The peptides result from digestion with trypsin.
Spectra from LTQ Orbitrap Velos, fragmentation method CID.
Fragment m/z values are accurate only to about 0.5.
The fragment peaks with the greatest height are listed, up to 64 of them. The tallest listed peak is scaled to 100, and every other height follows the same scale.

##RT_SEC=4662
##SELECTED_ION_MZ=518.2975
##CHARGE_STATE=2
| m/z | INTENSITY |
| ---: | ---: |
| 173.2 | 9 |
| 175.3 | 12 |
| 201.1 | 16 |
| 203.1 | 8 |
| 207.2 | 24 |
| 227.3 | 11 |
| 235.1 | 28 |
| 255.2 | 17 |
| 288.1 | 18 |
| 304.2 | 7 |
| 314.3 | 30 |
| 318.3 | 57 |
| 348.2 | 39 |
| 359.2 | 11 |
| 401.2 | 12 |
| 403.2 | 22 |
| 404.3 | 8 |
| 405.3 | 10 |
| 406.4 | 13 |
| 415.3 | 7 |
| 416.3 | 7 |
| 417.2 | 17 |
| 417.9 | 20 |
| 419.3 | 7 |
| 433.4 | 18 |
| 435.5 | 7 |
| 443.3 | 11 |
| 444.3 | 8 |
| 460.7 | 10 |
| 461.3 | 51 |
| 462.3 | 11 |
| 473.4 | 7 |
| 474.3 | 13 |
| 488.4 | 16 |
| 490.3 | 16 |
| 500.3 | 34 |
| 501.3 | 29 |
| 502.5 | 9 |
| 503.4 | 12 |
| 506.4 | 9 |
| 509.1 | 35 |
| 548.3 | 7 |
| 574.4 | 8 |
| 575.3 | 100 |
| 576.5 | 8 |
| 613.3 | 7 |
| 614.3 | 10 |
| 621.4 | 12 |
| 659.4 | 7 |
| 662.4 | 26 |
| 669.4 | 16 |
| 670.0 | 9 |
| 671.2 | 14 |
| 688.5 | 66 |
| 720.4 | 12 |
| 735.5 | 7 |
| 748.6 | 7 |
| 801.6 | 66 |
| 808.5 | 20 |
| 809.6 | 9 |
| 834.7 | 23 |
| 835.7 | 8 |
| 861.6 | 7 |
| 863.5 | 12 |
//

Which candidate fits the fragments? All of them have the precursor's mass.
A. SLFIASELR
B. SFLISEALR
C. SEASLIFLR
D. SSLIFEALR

Result: B, SFLISEALR. b and y ion matches: 13 for A, 15 for B, 8 for C and 10 for D.

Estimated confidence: 99%
Peaks accounted for: y5 at 575.3, y7 at 801.6, y6 at 688.5, b4 at 461.3, b3 at 348.2, p-H2O++ at 509.1, b2 at 235.1, a2 at 207.2, y2 or y5++ at 288.1, y4 at 488.4, y1 at 175.3, a7 at 720.4, y7++ at 401.2, b4-H2O at 443.3, y3 at 359.2, b4 isotope at 462.3, y5 isotope at 576.5, b7 at 748.6, b5 at 548.3, b6-H2O at 659.4, b8 at 861.6